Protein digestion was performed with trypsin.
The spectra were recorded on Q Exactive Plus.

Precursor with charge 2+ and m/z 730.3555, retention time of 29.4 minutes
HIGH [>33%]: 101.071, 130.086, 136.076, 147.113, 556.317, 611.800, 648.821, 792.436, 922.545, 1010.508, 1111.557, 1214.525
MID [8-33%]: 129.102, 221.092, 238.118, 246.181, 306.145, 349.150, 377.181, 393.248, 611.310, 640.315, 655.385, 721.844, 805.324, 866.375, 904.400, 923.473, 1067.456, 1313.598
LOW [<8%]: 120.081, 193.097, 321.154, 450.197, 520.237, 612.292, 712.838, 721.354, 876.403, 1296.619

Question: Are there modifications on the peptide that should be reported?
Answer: No.

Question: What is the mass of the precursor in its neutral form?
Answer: Taking the proton mass 1.00728 off the m/z and then multiplying by 2 gives 1458.696 Da.

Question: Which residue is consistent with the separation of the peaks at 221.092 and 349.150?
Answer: Measured gap 128.058 versus residue mass 128.059: a match to glutamine (Q).

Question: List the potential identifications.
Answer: YGQTSMHVYFVK, near certain

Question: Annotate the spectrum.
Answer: 136.076 [Imm-Y] | 147.113 [y1] | 1111.557 [y9] | 101.071 [Imm-Q] | 1010.508 [y8] | 556.317 [y4] | 792.436 [y6] | 130.086 [y1-NH3] | 648.821 [y11++] | 1214.525 [b10] | 611.800 [y10-NH3++] | 129.102 [y1-H2O] | 655.385 [y5] | 246.181 [y2] | 904.400 [b8] | 923.473 [y7] | 349.150 [b3] | 393.248 [y3] | 221.092 [b2] | 805.324 [b7] | 721.844 [precursor-NH3++] | 1067.456 [b9] | 611.310 [y10-H2O++] | 1313.598 [b11] | 640.315 [y11-NH3++] | 721.354 [precursor-H2O++] | 120.081 [Imm-F] | 450.197 [b4] | 876.403 [a8] | 193.097 [a2] | 321.154 [a3]

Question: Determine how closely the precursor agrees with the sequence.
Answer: Expected m/z 730.3556; deviation -0.1 ppm.

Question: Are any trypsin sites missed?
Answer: None were missed.